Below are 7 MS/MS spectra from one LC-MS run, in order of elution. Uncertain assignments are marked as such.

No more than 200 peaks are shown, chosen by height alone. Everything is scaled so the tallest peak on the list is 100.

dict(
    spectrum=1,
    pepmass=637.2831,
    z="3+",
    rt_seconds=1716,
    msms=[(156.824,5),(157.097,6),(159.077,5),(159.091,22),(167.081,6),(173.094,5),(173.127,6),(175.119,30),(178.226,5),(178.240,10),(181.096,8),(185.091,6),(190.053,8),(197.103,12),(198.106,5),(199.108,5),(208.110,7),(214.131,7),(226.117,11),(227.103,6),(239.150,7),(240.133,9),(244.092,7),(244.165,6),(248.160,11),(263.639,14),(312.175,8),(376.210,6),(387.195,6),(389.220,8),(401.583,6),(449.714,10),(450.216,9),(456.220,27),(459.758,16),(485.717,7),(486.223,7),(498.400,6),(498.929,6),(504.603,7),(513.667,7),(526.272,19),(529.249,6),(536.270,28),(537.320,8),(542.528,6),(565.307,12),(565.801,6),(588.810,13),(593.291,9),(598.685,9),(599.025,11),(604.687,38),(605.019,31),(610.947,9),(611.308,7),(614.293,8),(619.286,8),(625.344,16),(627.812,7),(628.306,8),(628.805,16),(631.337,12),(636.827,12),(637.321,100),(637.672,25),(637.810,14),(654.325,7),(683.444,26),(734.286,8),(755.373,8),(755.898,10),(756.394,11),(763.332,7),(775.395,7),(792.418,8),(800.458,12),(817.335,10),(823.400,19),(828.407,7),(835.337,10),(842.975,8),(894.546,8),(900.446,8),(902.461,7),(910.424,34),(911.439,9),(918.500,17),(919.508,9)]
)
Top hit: RTES(ph)PTTFSWTSHHR
Probability: 0.98
Alternatives: nothing close
Explained intensity: 20% | Neutral mass: 1908.827 Da | Stretches of unproven order: R1-E3, S4-T7, W10-T11, S12-H13
Peak identities: imm. W (159.091); y1 (175.119); y2 (312.175); b3 (387.195); b4-H3PO4 (456.220); y8^2 (529.249); y4 (536.270); b6-H3PO4 (654.325); b6-H2O (734.286); b7-H3PO4 (755.373); y6 (823.400); b7-H2O (835.337); y7 (910.424)

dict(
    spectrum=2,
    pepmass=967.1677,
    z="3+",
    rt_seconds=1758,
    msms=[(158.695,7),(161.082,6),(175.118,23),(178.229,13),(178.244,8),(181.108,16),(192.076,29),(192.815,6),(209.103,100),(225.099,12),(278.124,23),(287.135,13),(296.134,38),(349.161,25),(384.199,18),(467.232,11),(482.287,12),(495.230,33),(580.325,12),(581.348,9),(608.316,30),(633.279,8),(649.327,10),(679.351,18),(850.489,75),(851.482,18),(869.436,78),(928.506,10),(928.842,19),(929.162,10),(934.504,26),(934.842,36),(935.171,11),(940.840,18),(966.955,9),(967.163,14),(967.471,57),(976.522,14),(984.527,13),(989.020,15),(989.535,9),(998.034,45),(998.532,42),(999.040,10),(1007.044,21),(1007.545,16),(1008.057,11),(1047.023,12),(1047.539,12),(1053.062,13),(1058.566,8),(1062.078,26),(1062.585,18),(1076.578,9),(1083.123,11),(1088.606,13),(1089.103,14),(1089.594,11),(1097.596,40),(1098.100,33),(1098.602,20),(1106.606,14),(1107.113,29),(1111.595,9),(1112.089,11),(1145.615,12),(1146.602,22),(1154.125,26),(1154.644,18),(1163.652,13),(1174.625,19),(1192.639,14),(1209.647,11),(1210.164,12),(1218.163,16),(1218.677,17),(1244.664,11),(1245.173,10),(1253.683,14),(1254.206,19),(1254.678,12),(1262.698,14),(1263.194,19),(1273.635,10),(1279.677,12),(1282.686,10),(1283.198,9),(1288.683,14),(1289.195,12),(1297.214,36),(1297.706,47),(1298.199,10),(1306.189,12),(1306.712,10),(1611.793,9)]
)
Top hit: AHSAQIAKPIRPGHYPASS(ph)PTAVHAVR
Probability: 0.85
Alternatives: AHSAQIAKPIRPGHYPAS(ph)SPTAVHAVR [0.05]
The site of the modification is ambiguous.
Explained intensity: 53% | Neutral mass: 2898.481 Da | Stretches of unproven order: A1-H2, A4-Q5, P9-S19, P20-A22, H24-V26
Peak identities for the leading candidate: y1 (175.118); a2 (181.108); b2 (209.103); HS internal (225.099); b3-H2O (278.124); SAQ internal (287.135); b3 (296.134); b4-H2O (349.161); a5 (467.232); y4 (482.287); b5 (495.230); y5 (581.348); b6 (608.316); b7 (679.351); y8 (850.489); p-H3PO4^3 (934.504); p-H3PO4^3 iso1 (934.842); p-H3PO4^3 iso2 (935.171); p^3 (967.163); b19-H3PO4^2 (976.522); y19-H3PO4^2 (998.034); y19-H3PO4^2 iso1 (998.532); y19-H3PO4^2 iso2 (999.040); y19^2 (1047.023); y20-H3PO4^2 (1062.078); y20-H3PO4^2 iso1 (1062.585); y21-H3PO4^2 (1097.596); y21-H3PO4^2 iso1 (1098.100); y21-H3PO4^2 iso2 (1098.602); y21^2 (1146.602); y22-H3PO4^2 (1154.125); y12-H3PO4 (1174.625); y23-H3PO4^2 (1218.163); y24-H3PO4^2 (1253.683); y25-H3PO4^2 (1297.214); y25-H3PO4^2 iso1 (1297.706); y25-H3PO4^2 iso2 (1298.199)

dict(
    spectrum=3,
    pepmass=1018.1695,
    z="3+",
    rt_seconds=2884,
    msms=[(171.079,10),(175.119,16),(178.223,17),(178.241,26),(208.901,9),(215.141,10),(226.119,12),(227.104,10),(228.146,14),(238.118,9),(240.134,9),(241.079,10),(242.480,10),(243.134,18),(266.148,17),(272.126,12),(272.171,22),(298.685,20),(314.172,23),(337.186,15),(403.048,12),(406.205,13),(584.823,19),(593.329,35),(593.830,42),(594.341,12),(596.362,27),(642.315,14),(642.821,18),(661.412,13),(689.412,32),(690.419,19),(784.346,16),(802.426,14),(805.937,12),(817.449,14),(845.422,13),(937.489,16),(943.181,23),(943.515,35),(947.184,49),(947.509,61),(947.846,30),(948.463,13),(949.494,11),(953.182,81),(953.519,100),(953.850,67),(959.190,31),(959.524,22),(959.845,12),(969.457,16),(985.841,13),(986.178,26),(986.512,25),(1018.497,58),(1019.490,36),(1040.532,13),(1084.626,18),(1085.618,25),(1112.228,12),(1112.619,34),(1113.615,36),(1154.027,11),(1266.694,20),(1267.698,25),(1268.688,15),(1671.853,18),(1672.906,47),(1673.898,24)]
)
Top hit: RAPPGPLPPAASPGPPAAS(ph)PPAAPSS(ph)PRAPR
Probability: 0.80
Alternatives: RAPPGPLPPAASPGPPAAS(ph)PPAAPS(ph)SPRAPR [0.05]
The site of the modification is ambiguous.
Neutral mass: 3051.487 Da
Peak identities for the leading candidate: y1 (175.119); b2 (228.146); PAA internal (240.134); APP internal (266.148); y2 (272.171); y5^2 (298.685); PPAA internal (337.186); y12-H3PO4^2 (593.329); y12-H3PO4^2 iso1 (593.830); y5 (596.362); y12^2 (642.315); y12^2 iso1 (642.821); a7 (661.412); b7 (689.412); b7 iso1 (690.419); a12 (1084.626); b12 (1112.619); b12 iso1 (1113.615); b14 (1266.694); b14 iso1 (1267.698)

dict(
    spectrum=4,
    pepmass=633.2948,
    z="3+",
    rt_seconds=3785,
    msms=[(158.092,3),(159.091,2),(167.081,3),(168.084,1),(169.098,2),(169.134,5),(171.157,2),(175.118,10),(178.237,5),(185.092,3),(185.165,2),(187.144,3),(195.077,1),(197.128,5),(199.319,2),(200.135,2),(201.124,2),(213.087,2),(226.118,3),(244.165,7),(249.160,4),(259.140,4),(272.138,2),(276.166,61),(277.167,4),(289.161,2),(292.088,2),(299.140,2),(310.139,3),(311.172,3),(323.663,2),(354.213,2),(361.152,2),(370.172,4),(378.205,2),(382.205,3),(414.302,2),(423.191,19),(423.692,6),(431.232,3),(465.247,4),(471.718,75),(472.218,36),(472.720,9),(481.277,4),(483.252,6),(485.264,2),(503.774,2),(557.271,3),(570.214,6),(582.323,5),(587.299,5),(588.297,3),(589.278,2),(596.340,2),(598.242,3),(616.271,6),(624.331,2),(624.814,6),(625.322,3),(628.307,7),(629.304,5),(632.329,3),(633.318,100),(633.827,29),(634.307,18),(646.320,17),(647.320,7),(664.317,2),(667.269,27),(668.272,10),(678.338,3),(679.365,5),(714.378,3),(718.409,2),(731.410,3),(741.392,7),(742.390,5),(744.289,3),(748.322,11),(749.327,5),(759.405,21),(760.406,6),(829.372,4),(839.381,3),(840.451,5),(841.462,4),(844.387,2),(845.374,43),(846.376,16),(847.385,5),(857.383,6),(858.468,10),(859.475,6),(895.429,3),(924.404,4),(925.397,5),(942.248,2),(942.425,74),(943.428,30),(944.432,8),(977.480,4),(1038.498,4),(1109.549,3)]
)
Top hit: YLTAS(ph)QLVPPDNQDTR
Probability: 0.90
Alternatives: YLT(ph)ASQLVPPDNQDTR [0.10]
The site of the modification is ambiguous.
Explained intensity: 63% | Neutral mass: 1896.863 Da | Stretches of unproven order: Y1-T3, A4-Q6, D11-D14
Peak identities for the leading candidate: y1-NH3 (158.092); VP-CO internal (169.134); y1 (175.118); PD-CO internal (185.092); VP internal (197.128); PD internal (213.087); a2 (249.160); b2-H2O (259.140); y2 (276.166); y2 iso1 (277.167); PPD internal (310.139); b3 (378.205); y7^2 (423.191); y7^2 iso1 (423.692); b4-H2O (431.232); y8^2 (471.718); y8^2 iso1 (472.218); y8^2 iso2 (472.720); PDNQD internal (570.214); y5-NH3 (616.271); b6-H3PO4 (646.320); b6-H3PO4 iso1 (647.320); PPDNQD internal (667.269); PPDNQD internal iso1 (668.272); b6 (744.289); y6 (748.322); y6 iso1 (749.327); b7-H3PO4 (759.405); b7-H3PO4 iso1 (760.406); y7 (845.374); y7 iso1 (846.376); y7 iso2 (847.385); b7 (857.383); b8-H3PO4 (858.468); b8-H3PO4 iso1 (859.475); y8-NH3 (925.397); y8 (942.425); y8 iso1 (943.428); y8 iso2 (944.432)

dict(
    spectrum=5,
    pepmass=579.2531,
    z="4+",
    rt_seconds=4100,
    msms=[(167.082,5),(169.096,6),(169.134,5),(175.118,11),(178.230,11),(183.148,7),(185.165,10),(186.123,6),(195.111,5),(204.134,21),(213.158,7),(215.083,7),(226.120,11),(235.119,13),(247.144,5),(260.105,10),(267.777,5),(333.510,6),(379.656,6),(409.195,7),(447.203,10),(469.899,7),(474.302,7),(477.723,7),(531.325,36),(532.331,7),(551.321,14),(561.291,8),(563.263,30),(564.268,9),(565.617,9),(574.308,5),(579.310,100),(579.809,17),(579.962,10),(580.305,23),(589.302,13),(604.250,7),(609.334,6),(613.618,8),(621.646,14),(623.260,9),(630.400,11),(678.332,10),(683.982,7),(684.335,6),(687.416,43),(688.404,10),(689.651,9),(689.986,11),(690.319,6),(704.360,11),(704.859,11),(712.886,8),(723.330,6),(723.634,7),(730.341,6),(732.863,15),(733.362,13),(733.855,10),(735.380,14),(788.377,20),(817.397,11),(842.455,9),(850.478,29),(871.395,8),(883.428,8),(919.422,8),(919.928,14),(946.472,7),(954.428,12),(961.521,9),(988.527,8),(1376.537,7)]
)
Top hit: MQFS(ph)FEGPEKVHSSYFEGK
Probability: 0.90
Alternatives: nothing close
Explained intensity: 18% | Neutral mass: 2312.983 Da | Stretches of unproven order: M1-Q2, F3-E6, P8-V11, S14-E17, G18-K19
Peak identities: y2-H2O (186.123); y2 (204.134); b2 (260.105); y7^2 (409.195); y12^3 (469.899); y8^2 (477.723); b5-H3PO4 (623.260); y12^2 (704.360); y12^2 iso1 (704.859); y6 (730.341); y13^2 (732.863); y13^2 iso1 (733.362); y14-H2O^2 (788.377); y8 (954.428)

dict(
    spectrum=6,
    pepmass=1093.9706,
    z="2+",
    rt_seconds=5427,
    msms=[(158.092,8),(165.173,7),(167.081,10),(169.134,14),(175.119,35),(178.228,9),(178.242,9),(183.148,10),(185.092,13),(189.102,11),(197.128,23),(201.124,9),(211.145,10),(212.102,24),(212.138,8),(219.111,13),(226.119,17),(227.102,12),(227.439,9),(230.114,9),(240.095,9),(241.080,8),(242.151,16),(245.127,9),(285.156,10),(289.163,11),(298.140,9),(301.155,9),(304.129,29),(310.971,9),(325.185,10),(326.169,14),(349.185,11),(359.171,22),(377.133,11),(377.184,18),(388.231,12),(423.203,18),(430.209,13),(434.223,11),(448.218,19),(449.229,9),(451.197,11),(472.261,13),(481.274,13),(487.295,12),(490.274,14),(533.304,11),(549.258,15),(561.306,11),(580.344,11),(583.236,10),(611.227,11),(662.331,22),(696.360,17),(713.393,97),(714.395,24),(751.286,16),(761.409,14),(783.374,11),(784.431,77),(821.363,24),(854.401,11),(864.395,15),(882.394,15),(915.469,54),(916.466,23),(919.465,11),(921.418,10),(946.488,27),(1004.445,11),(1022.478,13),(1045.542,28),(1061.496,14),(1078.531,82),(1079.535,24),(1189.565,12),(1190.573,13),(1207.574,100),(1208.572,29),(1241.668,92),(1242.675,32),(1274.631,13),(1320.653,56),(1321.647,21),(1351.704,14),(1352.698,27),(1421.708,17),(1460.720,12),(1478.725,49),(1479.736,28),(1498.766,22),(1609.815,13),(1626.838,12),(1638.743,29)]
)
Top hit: AYS(ph)FC(cam)GTIEYMAPEVVNR
Probability: 0.99
Alternatives: nothing close
Explained intensity: 49% | Neutral mass: 2185.927 Da | Stretches of unproven order: A1-F4, P13-E14
Peak identities: y1-NH3 (158.092); y1 (175.119); PE internal (227.102); y2 (289.163); APE internal (298.140); b3-H3PO4 (304.129); PEV internal (326.169); y3 (388.231); b4-H3PO4 (451.197); y4 (487.295); b5-H3PO4 (611.227); y6-NH3 (696.360); y6 (713.393); y6 iso1 (714.395); y7 (784.431); y8 (915.469); y8 iso1 (916.466); y9-NH3 (1061.496); y9 (1078.531); y9 iso1 (1079.535); y10-H2O (1189.565); y10-H2O iso1 (1190.573); y10 (1207.574); y10 iso1 (1208.572); y11 (1320.653); y11 iso1 (1321.647); y12 (1421.708); y13-H2O (1460.720); y13 (1478.725); y13 iso1 (1479.736); y14 (1638.743)

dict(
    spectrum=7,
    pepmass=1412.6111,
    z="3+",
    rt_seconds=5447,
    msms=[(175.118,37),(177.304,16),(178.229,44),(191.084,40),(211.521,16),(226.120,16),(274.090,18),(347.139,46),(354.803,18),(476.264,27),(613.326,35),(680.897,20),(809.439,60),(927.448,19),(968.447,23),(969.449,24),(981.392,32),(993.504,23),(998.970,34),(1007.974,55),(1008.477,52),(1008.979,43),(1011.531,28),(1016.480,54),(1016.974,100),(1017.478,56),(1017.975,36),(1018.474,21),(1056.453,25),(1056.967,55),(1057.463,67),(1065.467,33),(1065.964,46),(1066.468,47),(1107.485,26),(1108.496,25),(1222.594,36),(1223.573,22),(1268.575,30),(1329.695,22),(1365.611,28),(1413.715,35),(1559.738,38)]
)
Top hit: SMQFDDSIGVLQANSQGFT(ph)PPGMDRSS(ph)PDNSPVHGMLR
Probability: 0.30
Alternatives: SMQFDDSIGVLQANS(ph)QGFTPPGMDRSS(ph)PDNSPVHGMLR [0.15]; SMQFDDS(ph)IGVLQANSQGFTPPGMDRSS(ph)PDNSPVHGMLR [0.10]
The site of the modification is ambiguous.
Neutral mass: 4234.811 Da
Peak identities for the leading candidate: y1 (175.118); a2 (191.084); b3 (347.139); y4 (476.264); y5 (613.326); y7 (809.439); b9 (981.392); y9-NH3 (993.504); y19-H3PO4^2 (1016.480); y19-H3PO4^2 iso1 (1016.974); y19-H3PO4^2 iso2 (1017.478); y19-H3PO4^2 iso3 (1017.975); y19-H2O^2 (1056.453); y19-NH3^2 (1056.967); y19-NH3^2 iso1 (1057.463); y19^2 (1065.467); y19^2 iso1 (1065.964); y19^2 iso2 (1066.468); y11 (1222.594)

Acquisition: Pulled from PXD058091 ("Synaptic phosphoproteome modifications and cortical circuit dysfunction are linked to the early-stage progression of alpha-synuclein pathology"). The sample was prepared from Mus musculus. Mice were injected in the cortex or striatum with mouse alpha-synuclein preformed fibrils (PFFs) or monomeric alpha-synuclein as control to model early synucleinopathy. Phosphoproteomics of sensorimotor cortex homogenates 3 months post-injection compares PFF- versus monomer-injected animals for each injection site. Sample conditions: strain: C57; material: sensorimotor cortex homogenate; treatment: alpha-synuclein preformed fibrils; time: 3 months post-injection; extract: phosphopeptide enrichment (PolyMAC). Digestion of the proteins employed trypsin. For these measurements the instrument was Orbitrap Fusion Lumos and fragmentation was done by HCD.